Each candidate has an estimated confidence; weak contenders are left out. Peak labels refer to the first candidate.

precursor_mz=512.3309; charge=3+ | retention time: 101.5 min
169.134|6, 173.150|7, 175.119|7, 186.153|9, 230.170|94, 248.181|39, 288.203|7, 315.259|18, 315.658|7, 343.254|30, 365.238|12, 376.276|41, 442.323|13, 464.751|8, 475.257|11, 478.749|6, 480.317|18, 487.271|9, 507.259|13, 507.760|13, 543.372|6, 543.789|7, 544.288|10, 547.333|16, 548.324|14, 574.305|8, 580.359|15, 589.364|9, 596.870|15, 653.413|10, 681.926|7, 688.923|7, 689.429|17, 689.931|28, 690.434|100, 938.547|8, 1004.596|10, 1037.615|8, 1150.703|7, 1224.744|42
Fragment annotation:
y1 +K(+229.16): 376.276
y3 +GD: 548.324
y6++ +TSK(+229.16): 547.333
y7++ +V: 596.870
b1 +(+229.16)-L: 343.254
b2 +V: 442.323
b3 +T: 543.372
b7++: 580.359
a1: 315.259
tag ion: 230.170
Possible peptides:
1. (+229.16)-LVTSK(+229.16)GDK(+229.16) 0.99
Theoretical neutral mass: 1533.9699 Da; Precursor mass error: +0.6 ppm; Share of listed intensity explained: 37%; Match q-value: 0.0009; Precursor neutral mass: 1533.971 Da; Order taken from the database: S4-K5, G6-D7

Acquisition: The sample material stems from Homo sapiens. Recorded for this sample: material: lung tissue; clinical group: never-smoker lung adenocarcinoma without EGFR or ALK alteration; extract: tryptic peptides, high-pH reversed-phase fraction, global proteome; fraction: 23. The digesting enzyme was trypsin. The fragmentation method was HCD, and the measurements were made on Q Exactive.